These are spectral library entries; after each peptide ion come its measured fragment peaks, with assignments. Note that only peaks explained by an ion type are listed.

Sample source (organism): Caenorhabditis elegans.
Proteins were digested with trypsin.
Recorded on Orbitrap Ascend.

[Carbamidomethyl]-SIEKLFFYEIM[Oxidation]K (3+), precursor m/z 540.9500
> (1106.5591 0.19) y8
> (1042.5569 0.13) y8-CH4SO
> (993.4736 0.31) y7
> (929.4775 0.14) y7-CH4SO
> (922.5038 0.13) b7
> (846.4059 0.48) y6
> (782.4086 0.21) y6-CH4SO
> (775.4349 0.29) b6
> (738.8937 0.12) y11^2+
> (699.3372 0.79) y5
> (682.3521 0.75) y10^2+
> (673.3459 0.24) y10-H2O^2+
> (650.3517 0.10) y10-CH4SO^2+
> (635.3394 0.27) y5-CH4SO
> (628.3660 0.22) b5
> (617.8305 0.11) y9^2+
> (610.3561 0.09) b5-H2O
> (536.2751 0.37) y4
> (472.2773 0.12) y4-CH4SO
> (407.2321 0.29) y3
> (387.1846 0.09) b3
> (371.2285 0.17) int. IEK
> (350.1725 0.13) y5^2+
> (294.1480 0.24) y2
> (258.1449 0.26) b2
> (240.1343 0.28) b2-H2O
> (230.1499 1.00) a2
> (147.1126 0.10) y1
> (136.0757 0.36) immonium Y
> (129.1022 0.28) y1-H2O
> (120.0807 0.84) immonium F
> (117.0658 0.24) a1
Chance of being right: 0.85